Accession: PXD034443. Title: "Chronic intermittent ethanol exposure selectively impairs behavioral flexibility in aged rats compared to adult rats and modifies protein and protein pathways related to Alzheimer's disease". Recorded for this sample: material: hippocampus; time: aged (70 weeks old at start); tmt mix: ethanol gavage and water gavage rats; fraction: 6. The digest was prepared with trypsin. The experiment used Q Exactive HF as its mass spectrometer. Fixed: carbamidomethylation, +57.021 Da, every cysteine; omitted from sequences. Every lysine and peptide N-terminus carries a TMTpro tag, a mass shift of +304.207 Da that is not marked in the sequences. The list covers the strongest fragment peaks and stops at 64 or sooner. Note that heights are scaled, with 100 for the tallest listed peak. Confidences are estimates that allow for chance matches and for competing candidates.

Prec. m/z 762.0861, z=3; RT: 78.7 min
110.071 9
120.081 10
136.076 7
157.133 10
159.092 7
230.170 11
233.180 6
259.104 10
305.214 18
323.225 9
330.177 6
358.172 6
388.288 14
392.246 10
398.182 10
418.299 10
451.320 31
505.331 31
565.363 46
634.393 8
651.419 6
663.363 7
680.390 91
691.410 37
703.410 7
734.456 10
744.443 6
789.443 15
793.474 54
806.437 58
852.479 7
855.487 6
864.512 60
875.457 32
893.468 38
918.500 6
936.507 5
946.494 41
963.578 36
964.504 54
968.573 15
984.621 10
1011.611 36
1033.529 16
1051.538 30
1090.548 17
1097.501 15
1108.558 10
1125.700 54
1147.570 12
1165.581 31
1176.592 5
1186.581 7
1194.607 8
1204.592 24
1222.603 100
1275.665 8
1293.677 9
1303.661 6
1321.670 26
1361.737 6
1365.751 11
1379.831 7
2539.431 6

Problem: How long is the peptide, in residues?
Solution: Number of residues: 17.

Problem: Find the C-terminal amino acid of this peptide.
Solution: K, that is, lysine.

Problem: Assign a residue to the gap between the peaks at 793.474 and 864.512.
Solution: That is a gap of 71.038, so it matches alanine (A) (residue mass 71.037).

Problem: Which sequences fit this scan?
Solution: {"SLWDSASGGGVVAIDNK": "99%"}

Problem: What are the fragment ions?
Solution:
451.32 y_1
565.36 y_2
680.39 y_3
793.47 y_4
864.51 y_5
963.58 y_6
392.25 b_1
505.33 b_2
691.41 b_3
806.44 b_4
893.47 b_5
964.50 b_6
1051.54 b_7
1108.56 b_8
1165.58 b_9
1222.60 b_10
1321.67 b_11
663.36 y_3-NH3
875.46 b_5-H2O
946.49 b_6-H2O
1033.53 b_7-H2O
1090.55 b_8-H2O
1147.57 b_9-H2O
1204.59 b_10-H2O
1303.66 b_11-H2O
936.51 a_6
1194.61 a_10
1293.68 a_11
259.10 int SGGG
159.09 immonium W
305.21 tag ion